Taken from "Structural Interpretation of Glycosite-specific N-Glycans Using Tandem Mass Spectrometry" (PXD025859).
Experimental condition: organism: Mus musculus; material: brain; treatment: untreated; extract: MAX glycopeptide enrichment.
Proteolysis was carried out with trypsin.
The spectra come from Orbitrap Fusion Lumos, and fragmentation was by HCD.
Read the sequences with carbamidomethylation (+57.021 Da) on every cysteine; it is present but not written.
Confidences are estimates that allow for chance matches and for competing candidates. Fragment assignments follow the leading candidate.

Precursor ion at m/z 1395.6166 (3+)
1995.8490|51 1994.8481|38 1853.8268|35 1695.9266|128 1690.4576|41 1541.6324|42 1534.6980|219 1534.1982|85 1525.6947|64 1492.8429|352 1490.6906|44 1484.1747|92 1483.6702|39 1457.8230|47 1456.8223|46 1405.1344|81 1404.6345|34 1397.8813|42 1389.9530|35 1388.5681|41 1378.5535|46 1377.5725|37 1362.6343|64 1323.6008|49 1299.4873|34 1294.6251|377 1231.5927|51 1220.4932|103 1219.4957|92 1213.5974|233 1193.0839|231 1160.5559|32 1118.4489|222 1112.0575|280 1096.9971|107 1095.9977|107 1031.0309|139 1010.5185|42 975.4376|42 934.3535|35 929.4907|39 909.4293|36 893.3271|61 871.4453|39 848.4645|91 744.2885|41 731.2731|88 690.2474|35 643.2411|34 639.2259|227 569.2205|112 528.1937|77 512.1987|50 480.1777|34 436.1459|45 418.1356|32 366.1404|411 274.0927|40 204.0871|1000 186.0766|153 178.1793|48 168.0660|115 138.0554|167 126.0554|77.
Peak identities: 480.1777 (y4+), 643.2411 (y5+), 744.2885 (y6+), 1118.4489 (y9+), 1219.4957 (y10+), 1377.5725 (y12+), 1994.8481 (y17+), 1160.5559 (b11+), 1231.5927 (b12+), 1362.6343 (b13+), 1490.6906 (b15+), 909.4293 (b19++), 1095.9977 (b22++), 1404.6345 (b27++), 1483.6702 (b29++), 1534.1982 (b30++), 1525.6947 (b30-NH3++), 1389.9530 (prec-NH3+++), 1220.4932 (y10+ isotope), 1405.1344 (b27++ isotope), 1484.1747 (b29++ isotope), 1534.6980 (b30++ isotope), 1995.8490 (y17+ isotope)
Likeliest peptide: NPHVQ[Deamidated]QAAQNAAMGAAQGAMNQPQTQYSATPNYTYSNEM
Reliability: 20%
Not ruled out: NPHVQQ[Deamidated]AAQNAAMGAAQGAMNQPQTQYSATPNYTYSNEM - 20%; NPHVQQAAQ[Deamidated]NAAMGAAQGAMNQPQTQYSATPNYTYSNEM - 20%; NPHVQQAAQN[Deamidated]AAMGAAQGAMNQPQTQYSATPNYTYSNEM - 15%
The site of the modification is ambiguous.
Observed mass: 4183.828 Da